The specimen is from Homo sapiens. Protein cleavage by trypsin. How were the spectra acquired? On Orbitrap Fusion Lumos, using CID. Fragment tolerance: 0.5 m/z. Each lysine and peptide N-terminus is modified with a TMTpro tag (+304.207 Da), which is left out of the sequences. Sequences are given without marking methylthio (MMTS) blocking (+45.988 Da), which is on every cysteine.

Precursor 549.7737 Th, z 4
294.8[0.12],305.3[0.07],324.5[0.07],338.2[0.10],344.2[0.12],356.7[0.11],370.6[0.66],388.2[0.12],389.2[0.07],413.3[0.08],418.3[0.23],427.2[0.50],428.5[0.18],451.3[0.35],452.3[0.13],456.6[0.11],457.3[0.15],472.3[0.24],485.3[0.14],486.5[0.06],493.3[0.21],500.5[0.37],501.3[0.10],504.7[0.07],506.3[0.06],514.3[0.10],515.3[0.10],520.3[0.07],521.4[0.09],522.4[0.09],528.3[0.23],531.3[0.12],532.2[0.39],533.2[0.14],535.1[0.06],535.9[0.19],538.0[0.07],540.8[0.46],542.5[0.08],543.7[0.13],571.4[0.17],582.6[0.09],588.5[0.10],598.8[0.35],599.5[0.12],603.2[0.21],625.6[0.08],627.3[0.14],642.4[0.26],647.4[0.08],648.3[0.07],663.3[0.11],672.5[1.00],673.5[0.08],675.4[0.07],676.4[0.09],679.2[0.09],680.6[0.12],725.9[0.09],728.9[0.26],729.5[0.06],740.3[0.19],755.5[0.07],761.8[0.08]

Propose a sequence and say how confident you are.
CCHLFSTYVASHK
Estimated confidence: firm

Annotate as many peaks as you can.
  672.5 y(9)^2
  370.6 b(3)^2 or y(7)^3
  427.2 b(4)^2
  532.2 y(11)^3
  598.8 y(8)^2
  451.3 y(1)
  728.9 y(10)^2
  603.2 b(2)
  740.3 b(3)
  452.3 y(1)+i
  588.5 y(2)
  725.9 b(9)^2
  676.4 b(8)^2
  675.4 y(3)

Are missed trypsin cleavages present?
No site was missed.

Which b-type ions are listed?
b2, b3, b4, b8 and b9.

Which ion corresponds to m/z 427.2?
Identity of m/z 427.2: b(4)^2 - the first 4 residues (CCHL), charge 2+.

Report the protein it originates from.
Golgi resident protein GCP60 (ACBD3, Q9H3P7), residues 168 to 180.